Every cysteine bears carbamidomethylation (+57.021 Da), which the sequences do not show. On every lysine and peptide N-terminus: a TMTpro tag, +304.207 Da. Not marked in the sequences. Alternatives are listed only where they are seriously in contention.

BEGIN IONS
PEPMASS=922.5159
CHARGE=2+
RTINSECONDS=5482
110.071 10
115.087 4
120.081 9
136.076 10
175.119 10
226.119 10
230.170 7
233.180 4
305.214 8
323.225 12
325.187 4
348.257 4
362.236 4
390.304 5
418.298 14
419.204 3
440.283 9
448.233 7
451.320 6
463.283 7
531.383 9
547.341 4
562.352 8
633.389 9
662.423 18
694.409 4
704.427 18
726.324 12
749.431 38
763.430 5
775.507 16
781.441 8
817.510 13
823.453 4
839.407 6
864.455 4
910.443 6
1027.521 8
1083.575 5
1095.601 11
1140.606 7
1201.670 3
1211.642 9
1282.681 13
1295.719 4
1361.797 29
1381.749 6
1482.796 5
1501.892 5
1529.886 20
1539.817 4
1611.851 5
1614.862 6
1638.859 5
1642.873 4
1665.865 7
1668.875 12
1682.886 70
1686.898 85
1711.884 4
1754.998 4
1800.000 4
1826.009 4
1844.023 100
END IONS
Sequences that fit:
1) GTVAAIYDVTLNFR - 99%
Monoisotopic mass: 1843.0164 Da | Mass error: +0.4 ppm | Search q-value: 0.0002 | From protein: 1-acylglycerol-3-phosphate O-acyltransferase 3 (Predicted), isoform CRA_b (Agpat3, A6JK33) | Location: 220-233 | Organism: Rattus norvegicus | Stretches of unproven order: V9-T10, L11-F13
Peak labels: y(1) at 175.119, y(6) at 749.431, y(7) at 864.455, y(8) at 1027.521, y(9) at 1140.606, y(10) at 1211.642, y(11) at 1282.681, y(12) at 1381.749, y(13) at 1482.796, b(1) at 362.236, b(2) at 463.283, b(3) at 562.352, b(4) at 633.389, b(5) at 704.427, b(6) at 817.510, b(8) at 1095.601, b(10) at 1295.719, y(3)-NH3 at 419.204, precursor at 1844.023, immonium F at 120.081, immonium Y at 136.076, intact tag at 305.214

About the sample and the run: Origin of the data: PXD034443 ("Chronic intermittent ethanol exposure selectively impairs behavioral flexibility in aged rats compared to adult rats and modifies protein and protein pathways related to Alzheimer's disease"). Organism: Rattus norvegicus. Peptides were produced with trypsin as the protease. These spectra were measured on Q Exactive HF.